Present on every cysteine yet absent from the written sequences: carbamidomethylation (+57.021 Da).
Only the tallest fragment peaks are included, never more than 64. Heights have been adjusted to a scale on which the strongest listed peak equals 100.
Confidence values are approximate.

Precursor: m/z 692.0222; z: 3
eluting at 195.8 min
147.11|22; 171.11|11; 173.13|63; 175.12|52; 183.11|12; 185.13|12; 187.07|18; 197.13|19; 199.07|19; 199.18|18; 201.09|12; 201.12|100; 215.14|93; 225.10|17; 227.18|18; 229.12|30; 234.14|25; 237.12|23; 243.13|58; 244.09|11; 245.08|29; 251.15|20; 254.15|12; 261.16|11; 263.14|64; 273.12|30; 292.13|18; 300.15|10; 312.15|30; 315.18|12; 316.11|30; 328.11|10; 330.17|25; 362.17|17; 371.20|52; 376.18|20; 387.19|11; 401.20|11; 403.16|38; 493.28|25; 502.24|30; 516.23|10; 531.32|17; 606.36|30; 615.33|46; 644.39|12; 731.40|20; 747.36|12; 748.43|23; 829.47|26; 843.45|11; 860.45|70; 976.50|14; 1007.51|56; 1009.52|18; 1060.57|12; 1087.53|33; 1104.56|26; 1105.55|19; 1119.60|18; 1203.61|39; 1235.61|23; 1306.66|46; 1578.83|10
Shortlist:
1) LESLADEIVQDFVLMHSK | confident, 99%
PTMs: none | Error: -0.2 ppm | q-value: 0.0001 | From protein: Transmembrane protein tmp21-related (A0A3Q0KI75) | Protein positions: 141-158 | Taxon: Schistosoma mansoni | Measured neutral mass: 2073.045 Da | Stretches of unproven order: L1-E2, L4-I8, D11-V13
Identified fragments: 147.11 = y1, 215.14 = a2, 234.14 = y2, 243.13 = b2, 300.15 = internal-LAD, 312.15 = b3-H2O, 316.11 = internal-ADE, 330.17 = b3, 371.20 = y3, 387.19 = internal-SLAD, 401.20 = internal-ESLA, 502.24 = y4, 615.33 = y5, 843.45 = y7-H2O, 976.50 = y8, 1087.53 = y9-NH3, 1104.56 = y9, 1203.61 = y10

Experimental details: Sample from Schistosoma mansoni. Experimental condition: material: male head; time: adult, 45 days after mouse infection; sex: male. The peptides come from proteins digested with trypsin.